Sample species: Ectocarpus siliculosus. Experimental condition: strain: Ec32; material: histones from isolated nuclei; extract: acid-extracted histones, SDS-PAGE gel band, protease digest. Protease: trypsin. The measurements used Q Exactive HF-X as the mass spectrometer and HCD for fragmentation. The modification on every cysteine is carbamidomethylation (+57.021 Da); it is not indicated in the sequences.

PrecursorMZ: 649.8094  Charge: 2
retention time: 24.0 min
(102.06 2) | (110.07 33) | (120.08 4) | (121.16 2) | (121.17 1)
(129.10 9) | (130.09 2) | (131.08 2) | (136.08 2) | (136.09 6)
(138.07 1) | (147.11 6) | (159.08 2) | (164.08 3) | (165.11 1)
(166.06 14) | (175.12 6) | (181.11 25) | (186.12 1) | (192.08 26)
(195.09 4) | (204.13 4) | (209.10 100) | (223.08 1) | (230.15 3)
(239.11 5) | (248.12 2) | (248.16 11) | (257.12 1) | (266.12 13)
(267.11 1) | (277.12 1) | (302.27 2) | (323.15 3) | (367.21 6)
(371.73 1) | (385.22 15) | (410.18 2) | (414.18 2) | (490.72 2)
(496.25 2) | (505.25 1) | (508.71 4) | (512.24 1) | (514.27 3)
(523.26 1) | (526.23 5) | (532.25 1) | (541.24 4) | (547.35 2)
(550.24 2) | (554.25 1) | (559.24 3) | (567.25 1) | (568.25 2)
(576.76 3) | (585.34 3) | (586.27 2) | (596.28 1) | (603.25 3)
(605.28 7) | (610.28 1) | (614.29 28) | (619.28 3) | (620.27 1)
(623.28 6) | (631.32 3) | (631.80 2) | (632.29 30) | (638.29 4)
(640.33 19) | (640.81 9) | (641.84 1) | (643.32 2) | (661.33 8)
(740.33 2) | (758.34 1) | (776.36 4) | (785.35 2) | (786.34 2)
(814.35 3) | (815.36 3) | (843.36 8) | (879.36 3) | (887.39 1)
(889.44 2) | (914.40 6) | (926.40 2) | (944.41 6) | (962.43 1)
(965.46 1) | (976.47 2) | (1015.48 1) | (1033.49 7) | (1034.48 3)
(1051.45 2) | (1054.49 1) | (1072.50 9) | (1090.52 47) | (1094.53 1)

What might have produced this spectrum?
AHGGSLDFEHTK
Chance of being right: 99%

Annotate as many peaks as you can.
102.06  immonium E
110.07  immonium H
120.08  immonium F
129.10  y1-H2O
130.09  y1-NH3
147.11  y1
181.11  a2
195.09  internal-HG
209.10  b2
230.15  y2-H2O
239.11  internal-HT
248.12  b3-H2O
248.16  y2
266.12  b3
267.11  internal-EH
277.12  internal-FE
323.15  b4
367.21  y3-H2O
385.22  y3
410.18  b5
414.18  internal-FEH
496.25  y4-H2O
505.25  b6-H2O
514.27  y4
523.26  b6
526.23  b10++
576.76  b11++
605.28  y11-H2O++
614.29  y11++
620.27  b7-H2O
638.29  b7
640.81  precursor-H2O++
643.32  y5-H2O
661.33  y5
758.34  y6-H2O
776.36  y6
785.35  b8
889.44  y7
914.40  b9
976.47  y8
1015.48  y9-H2O
1033.49  y9
1051.45  b10
1072.50  y10-H2O
1090.52  y10

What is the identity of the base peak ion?
The ion observed at m/z 209.10 is b2. It represents the first 2 residues (AH), charge 1+.

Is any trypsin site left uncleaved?
It has none.

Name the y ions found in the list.
y1, y2, y3, y4, y5, y6, y7, y8, y9, y10 and y11.